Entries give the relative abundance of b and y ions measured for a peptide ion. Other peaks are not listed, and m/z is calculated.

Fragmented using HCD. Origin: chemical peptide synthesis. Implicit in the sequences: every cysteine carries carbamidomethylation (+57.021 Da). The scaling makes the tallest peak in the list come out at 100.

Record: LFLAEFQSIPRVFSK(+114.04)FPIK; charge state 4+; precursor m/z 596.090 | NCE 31
picco 147.113: 6 y1
picco 261.160: 31 b2
picco 357.250: 12 y3
picco 374.244: 8 b3
picco 445.281: 7 b4
picco 504.318: 6 y4
picco 574.324: 14 b5
picco 603.345: 2 y14 3+
picco 666.893: 100 y10 2+
picco 707.733: 2 y17 3+
picco 721.392: 6 b6
picco 723.435: 15 y11 2+
picco 766.951: 100 y12 2+
picco 830.980: 27 y13 2+
picco 833.488: 3 y6
picco 904.515: 20 y14 2+
picco 936.483: 3 b8
picco 969.036: 15 y15 2+
picco 1004.554: 17 y16 2+

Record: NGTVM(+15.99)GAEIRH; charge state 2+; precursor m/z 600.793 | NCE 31
picco 156.077: 79 y1
picco 172.072: 13 b2
picco 273.119: 34 b3
picco 312.178: 25 y2
picco 372.188: 11 b4
picco 415.203: 28 y7 2+
picco 425.262: 25 y3
picco 464.737: 23 y8 2+
picco 515.261: 20 y9 2+
picco 543.772: 18 y10 2+
picco 554.305: 26 y4
picco 625.342: 11 y5
picco 682.363: 100 y6
picco 829.398: 92 y7
picco 928.467: 34 y8
picco 1029.515: 5 y9
picco 1045.510: 12 b10

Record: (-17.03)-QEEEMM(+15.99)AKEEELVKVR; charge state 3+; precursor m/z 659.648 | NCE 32
picco 175.119: 30 y1
picco 201.645: 4 y3 2+
picco 241.082: 100 b2
picco 251.179: 12 y4 2+
picco 274.187: 26 y2
picco 307.721: 22 y5 2+
picco 370.124: 51 b3
picco 372.242: 16 y6 2+
picco 402.282: 91 y3
picco 436.764: 11 y7 2+
picco 488.691: 2 b8 2+
picco 499.167: 57 b4
picco 501.285: 10 y8 2+
picco 501.351: 100 y4
picco 565.332: 43 y9 2+
picco 600.851: 58 y10 2+
picco 614.435: 56 y5
picco 630.208: 18 b5
picco 674.369: 68 y11 2+
picco 739.889: 57 y12 2+
picco 743.477: 39 y6
picco 777.243: 14 b6
picco 804.410: 29 y13 2+
picco 848.280: 5 b7
picco 868.932: 11 y14 2+
picco 872.520: 29 y7
picco 976.375: 3 b8
picco 1001.563: 34 y8
picco 1105.418: 12 b9
picco 1129.658: 7 y9
picco 1200.695: 7 y10
picco 1234.460: 7 b10
picco 1363.503: 9 b11

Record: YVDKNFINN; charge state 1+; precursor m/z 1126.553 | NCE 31
picco 247.104: 19 y2
picco 263.139: 24 b2
picco 378.166: 24 b3
picco 506.261: 20 b4
picco 620.304: 100 b5
picco 767.372: 57 b6
picco 880.456: 46 b7
picco 994.499: 24 b8

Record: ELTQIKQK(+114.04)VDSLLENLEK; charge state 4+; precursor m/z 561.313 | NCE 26
picco 147.113: 5 y1
picco 243.134: 8 b2
picco 252.145: 1 y4 2+
picco 276.155: 6 y2
picco 316.666: 4 y5 2+
picco 344.182: 1 b3
picco 373.208: 26 y6 2+
picco 389.239: 6 y3
picco 429.750: 1 y7 2+
picco 472.240: 3 b4
picco 503.282: 30 y4
picco 537.642: 2 b13 3+
picco 553.309: 3 y13 3+
picco 585.324: 7 b5
picco 591.004: 2 y14 3+
picco 632.325: 100 y5
picco 649.359: 2 b10 2+
picco 667.372: 12 y16 3+
picco 692.875: 13 b11 2+
picco 699.379: 2 b17 3+
picco 745.409: 61 y6
picco 749.417: 31 b12 2+
picco 805.959: 5 b13 2+
picco 829.460: 2 y13 2+
picco 870.481: 3 b14 2+
picco 886.002: 2 y14 2+
picco 927.502: 3 b15 2+
picco 1060.552: 1 y9